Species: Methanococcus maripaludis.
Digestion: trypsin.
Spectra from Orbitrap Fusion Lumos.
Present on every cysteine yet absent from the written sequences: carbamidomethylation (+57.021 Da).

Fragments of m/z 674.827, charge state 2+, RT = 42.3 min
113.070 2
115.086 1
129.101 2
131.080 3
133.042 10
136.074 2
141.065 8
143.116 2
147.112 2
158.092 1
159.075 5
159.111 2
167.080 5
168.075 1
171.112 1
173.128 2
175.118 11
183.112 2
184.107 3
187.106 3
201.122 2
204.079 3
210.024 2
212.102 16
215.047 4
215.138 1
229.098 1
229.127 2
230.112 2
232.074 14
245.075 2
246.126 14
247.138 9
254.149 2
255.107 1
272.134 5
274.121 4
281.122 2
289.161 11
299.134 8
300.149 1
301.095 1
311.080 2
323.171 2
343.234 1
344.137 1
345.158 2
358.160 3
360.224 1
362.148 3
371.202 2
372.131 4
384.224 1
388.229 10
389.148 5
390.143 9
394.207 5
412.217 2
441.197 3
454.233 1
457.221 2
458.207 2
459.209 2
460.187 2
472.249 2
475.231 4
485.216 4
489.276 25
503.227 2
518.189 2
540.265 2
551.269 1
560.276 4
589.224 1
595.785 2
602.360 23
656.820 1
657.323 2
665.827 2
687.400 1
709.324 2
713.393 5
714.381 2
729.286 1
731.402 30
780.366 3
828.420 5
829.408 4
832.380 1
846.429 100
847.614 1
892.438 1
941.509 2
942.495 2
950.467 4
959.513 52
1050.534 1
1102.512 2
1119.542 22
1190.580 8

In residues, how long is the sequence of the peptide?
Number of residues: 12.

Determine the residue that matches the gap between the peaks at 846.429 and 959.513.
It works out to 113.084, which fits leucine or isoleucine (L/I) (residue mass 113.084).

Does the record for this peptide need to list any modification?
No, none to report.

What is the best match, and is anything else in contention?
- GTACIDELTVNR (firm, 99%)

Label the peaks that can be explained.
131.080 (a2), 133.042 (imm. C(cam)), 141.065 (b2-H2O), 158.092 (y1-NH3), 159.075 (b2), 173.128 (internal TV-CO), 175.118 (y1), 183.112 (internal TV-H2O), 201.122 (internal TV), 204.079 (internal AC-CO), 212.102 (b3-H2O), 215.138 (internal LT), 230.112 (b3), 232.074 (internal AC), 245.075 (internal DE), 246.126 (internal CI-CO), 272.134 (y2-NH3), 274.121 (internal CI), 289.161 (y2), 345.158 (internal ACI), 358.160 (internal IDE), 362.148 (a4), 371.202 (y3-NH3), 372.131 (b4-H2O), 388.229 (y3), 389.148 (internal CID), 390.143 (b4), 459.209 (internal DELT), 460.187 (internal ACID), 472.249 (y4-NH3), 475.231 (a5), 485.216 (b5-H2O), 489.276 (y4), 503.227 (b5), 518.189 (internal CIDE), 551.269 (y9-H2O++), 560.276 (y9++), 602.360 (y5), 665.827 (precursor-H2O++), 713.393 (y6-H2O), 714.381 (y6-NH3), 729.286 (b7-H2O), 731.402 (y6), 828.420 (y7-H2O), 829.408 (y7-NH3), 846.429 (y7), 941.509 (y8-H2O), 959.513 (y8), 1102.512 (y9-NH3), 1119.542 (y9), 1190.580 (y10)

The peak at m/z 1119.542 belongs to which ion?
That's y9 at m/z 1119.542, in other words the last 9 residues (CIDELTVNR), charge 1+.

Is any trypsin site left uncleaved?
Missed cleavages: none.